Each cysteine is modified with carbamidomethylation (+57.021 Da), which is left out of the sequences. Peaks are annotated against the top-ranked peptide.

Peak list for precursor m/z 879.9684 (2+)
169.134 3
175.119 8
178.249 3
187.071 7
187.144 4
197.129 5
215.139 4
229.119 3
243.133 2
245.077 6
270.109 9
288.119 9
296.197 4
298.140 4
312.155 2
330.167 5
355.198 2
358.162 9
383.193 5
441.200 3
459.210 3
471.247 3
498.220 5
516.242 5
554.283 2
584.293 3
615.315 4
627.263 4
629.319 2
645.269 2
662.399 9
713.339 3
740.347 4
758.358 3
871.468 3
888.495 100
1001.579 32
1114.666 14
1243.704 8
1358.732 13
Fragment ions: 175.119 (y1 +R); 662.399 (y6); 888.495 (y8 +PE); 1001.579 (y9 +L); 1114.666 (y10 +L); 1243.704 (y11 +E); 1358.732 (y12 +D); 187.071 (b2 +GE); 288.119 (b3 +T); 645.269 (b6 +LDE); 758.358 (b7 +L); 270.109 (b3-H2O); 383.193 (b4-H2O); 498.220 (b5-H2O); 627.263 (b6-H2O); 740.347 (b7-H2O); 187.144 (TL-CO internal); 197.129 (TL-H2O internal); 215.139 (TL internal); 229.119 (LD internal); 243.133 (EL internal); 245.077 (DE internal); 298.140 (PEA internal); 312.155 (TLD-H2O internal); 330.167 (TLD internal); 358.162 (LDE internal); 459.210 (ETLD internal); 471.247 (LDEL internal); 516.242 (PEAFA internal); 615.315 (PEAFAV internal)
Candidate: GETLDELLPEAFAVVR
How sure: 99%
Alternative assignments: none in contention
Modifications: none | Molecular formula: C79H127N19O26 | Monoisotopic mass: 1757.9200 Da | Intensity explained: 91% | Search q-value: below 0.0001

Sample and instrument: Sample origin: Moorella thermoacetica ATCC 39073. The protease used was trypsin. Note that the data were acquired on Orbitrap Fusion Lumos with HCD fragmentation.